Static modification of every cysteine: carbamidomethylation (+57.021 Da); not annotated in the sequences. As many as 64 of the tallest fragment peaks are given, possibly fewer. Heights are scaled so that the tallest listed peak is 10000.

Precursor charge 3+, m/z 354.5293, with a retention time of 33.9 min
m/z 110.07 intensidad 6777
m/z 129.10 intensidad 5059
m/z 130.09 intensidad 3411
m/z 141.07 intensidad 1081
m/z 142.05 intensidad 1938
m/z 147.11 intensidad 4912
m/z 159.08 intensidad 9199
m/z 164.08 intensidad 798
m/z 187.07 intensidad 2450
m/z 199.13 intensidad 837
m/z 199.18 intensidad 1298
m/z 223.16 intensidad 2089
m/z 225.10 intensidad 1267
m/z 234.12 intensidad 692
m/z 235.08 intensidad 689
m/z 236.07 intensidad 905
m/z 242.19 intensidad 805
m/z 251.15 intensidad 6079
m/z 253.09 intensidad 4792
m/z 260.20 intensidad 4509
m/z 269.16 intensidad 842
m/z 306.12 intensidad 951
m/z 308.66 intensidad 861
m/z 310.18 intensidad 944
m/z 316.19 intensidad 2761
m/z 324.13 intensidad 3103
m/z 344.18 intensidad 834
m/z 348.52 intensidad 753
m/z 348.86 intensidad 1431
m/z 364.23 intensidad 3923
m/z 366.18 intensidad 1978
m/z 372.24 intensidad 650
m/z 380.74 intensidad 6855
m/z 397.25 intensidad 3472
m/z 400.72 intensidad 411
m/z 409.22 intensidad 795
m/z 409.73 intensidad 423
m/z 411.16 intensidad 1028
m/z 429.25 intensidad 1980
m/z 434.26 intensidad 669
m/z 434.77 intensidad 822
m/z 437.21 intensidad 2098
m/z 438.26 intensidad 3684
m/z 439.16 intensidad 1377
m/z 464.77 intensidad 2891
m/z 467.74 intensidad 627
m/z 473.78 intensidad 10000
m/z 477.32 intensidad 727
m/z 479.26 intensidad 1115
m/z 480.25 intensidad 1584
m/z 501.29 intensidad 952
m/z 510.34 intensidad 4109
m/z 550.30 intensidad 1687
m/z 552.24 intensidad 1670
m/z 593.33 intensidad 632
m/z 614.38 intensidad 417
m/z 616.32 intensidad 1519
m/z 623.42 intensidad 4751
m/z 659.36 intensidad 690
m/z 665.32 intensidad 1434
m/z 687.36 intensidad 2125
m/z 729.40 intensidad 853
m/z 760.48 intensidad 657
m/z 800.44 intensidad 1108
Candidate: N(deam)ADHLLHLK
Estimated probability: 99%
Modified residues: deamidation on N1
Molecular formula: C47H76N14O14
Precursor mass error: -0.4 ppm
Share of listed intensity explained: 80%
Cleavages seen: 8 of 8
Source protein: U3 small nucleolar RNA-associated protein 4 homolog (UTP4, Q969X6)
Protein positions: 378-386
Species: Homo sapiens
Residues the ladder does not order: none
Fragment ions: 110.07 (imm(H)); 129.10 (y1-H2O); 130.09 (y1-NH3); 147.11 (y1); 159.08 (a2); 187.07 (b2); 199.13 (y3++); 223.16 (int HL-CO); 225.10 (int DH-CO); 242.19 (y2-H2O); 251.15 (int HL); 253.09 (int DH); 260.20 (y2); 316.19 (y8+++); 324.13 (int ADH); 348.52 (prec-H2O+++); 364.23 (int HLL); 366.18 (int DHL); 380.74 (y6++); 397.25 (y3); 411.16 (a4); 429.25 (y7-H2O++); 437.21 (int ADHL); 438.26 (y7++); 439.16 (b4); 464.77 (y8-H2O++); 473.78 (y8++); 477.32 (int LLHL); 479.26 (int DHLL); 501.29 (int HLLH); 510.34 (y4); 552.24 (b5); 623.42 (y5); 665.32 (b6); 760.48 (y6)

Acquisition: Organism(s): Homo sapiens. Proteolysis was carried out with trypsin. Fragmentation mode: HCD.